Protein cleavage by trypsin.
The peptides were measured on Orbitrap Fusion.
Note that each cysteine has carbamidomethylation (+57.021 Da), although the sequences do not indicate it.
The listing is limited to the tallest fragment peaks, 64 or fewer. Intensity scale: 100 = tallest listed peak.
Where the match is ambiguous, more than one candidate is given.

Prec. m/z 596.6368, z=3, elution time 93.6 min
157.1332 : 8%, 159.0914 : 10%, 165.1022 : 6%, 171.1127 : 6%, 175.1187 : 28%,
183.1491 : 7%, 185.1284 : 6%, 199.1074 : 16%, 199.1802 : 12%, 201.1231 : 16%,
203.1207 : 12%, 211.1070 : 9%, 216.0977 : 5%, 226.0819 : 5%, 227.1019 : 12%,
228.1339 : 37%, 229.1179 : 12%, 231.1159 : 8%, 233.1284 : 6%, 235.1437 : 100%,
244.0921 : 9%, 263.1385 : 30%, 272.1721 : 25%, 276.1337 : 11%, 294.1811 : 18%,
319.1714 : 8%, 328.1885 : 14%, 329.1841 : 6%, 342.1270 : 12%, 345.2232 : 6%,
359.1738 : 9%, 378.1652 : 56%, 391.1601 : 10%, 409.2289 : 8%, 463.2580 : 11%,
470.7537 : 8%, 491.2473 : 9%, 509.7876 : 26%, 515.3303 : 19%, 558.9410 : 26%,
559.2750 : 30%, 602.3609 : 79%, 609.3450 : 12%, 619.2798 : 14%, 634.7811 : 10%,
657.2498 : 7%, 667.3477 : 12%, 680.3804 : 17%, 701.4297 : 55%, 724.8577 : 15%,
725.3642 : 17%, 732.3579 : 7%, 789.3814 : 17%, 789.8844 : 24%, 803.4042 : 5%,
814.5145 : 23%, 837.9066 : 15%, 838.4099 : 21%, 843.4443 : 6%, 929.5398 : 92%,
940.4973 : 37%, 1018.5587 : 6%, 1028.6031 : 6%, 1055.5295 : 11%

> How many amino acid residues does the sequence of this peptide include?
Number of residues: 15.

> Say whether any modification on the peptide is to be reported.
None to report.

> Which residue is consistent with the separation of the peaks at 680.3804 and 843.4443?
gap=163.0639; residue=tyrosine (Y); residue mass=163.0633

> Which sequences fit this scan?
VQMVFQDPYASLHPR
Assignment confidence: very strong, 99%

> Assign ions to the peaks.
175.1187 [y1 +R]; 272.1721 [y2 +P]; 409.2289 [y3 +H]; 609.3450 [y5 +SL]; 680.3804 [y6 +A]; 843.4443 [y7 +Y]; 940.4973 [y8 +P]; 470.7537 [y8++]; 1055.5295 [y9 +D]; 228.1339 [b2 +VQ]; 359.1738 [b3 +M]; 211.1070 [b2-NH3]
Likely co-fragmented peptide: YVDLVSGIAVR (2+, m/z 596.34): 263.1385 [b2]; 345.2232 [y3]; 378.1652 [b3]; 491.2473 [b4]; 515.3303 [y5]; 602.3609 [y6]; 701.4297 [y7]; 814.5145 [y8]; 929.5398 [y9]; 1028.6031 [y10]